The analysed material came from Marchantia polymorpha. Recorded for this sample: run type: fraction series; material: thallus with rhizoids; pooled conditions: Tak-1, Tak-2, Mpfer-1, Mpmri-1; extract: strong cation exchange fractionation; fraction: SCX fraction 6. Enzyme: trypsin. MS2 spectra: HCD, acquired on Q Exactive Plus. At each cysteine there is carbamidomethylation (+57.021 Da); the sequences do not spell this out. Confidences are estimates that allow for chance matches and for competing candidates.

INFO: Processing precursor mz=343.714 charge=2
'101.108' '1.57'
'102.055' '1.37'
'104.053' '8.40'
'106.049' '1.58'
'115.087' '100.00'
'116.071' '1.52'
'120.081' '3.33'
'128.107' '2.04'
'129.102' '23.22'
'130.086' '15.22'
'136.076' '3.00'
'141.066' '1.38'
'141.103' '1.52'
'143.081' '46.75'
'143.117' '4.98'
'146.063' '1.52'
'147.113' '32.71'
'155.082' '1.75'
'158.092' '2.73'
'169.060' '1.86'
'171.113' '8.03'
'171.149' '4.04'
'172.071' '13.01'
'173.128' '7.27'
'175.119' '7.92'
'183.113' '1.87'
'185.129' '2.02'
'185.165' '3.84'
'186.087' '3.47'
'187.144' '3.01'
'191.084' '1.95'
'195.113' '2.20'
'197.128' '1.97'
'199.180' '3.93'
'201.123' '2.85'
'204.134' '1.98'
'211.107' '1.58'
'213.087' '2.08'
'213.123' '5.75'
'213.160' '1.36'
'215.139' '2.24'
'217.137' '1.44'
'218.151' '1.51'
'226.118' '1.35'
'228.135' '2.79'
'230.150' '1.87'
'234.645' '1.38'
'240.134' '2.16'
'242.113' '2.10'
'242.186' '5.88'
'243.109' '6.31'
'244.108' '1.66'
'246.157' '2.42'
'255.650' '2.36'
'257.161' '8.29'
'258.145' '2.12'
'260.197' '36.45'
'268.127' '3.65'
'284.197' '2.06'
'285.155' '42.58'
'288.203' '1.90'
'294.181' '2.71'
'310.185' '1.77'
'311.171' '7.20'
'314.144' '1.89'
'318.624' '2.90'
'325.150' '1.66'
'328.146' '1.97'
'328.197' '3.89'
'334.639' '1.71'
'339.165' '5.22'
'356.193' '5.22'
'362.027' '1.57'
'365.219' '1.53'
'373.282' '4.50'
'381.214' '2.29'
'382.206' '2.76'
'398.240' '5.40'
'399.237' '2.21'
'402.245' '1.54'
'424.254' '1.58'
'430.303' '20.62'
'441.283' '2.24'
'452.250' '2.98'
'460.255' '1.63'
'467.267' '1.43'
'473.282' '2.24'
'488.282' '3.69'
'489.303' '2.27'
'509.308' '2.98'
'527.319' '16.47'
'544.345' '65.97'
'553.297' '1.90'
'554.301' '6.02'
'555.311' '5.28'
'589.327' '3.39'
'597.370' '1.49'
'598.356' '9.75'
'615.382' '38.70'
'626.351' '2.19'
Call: AANGLLK (0.99)
Modified residues: none; Formula: C30H55N9O9; Calculated mass: 685.4123 Da; Cleavages seen: 6 of 6; Observed mass: 685.413 Da; Residues the ladder does not order: none
Annotated peaks: 101.108 [K immonium], 115.087 [a2], 129.102 [y1-H2O], 130.086 [y1-NH3], 143.081 [b2], 143.117 [int GL-CO], 147.113 [y1], 158.092 [int AN-CO], 171.113 [int GL], 172.071 [int NG], 186.087 [int AN], 242.186 [y2-H2O], 243.109 [int ANG], 260.197 [y2], 284.197 [int GLL], 285.155 [int NGL], 314.144 [b4], 356.193 [int ANGL], 373.282 [y3], 398.240 [int NGLL], 430.303 [y4], 527.319 [y5-NH3], 544.345 [y5], 598.356 [y6-NH3], 615.382 [y6]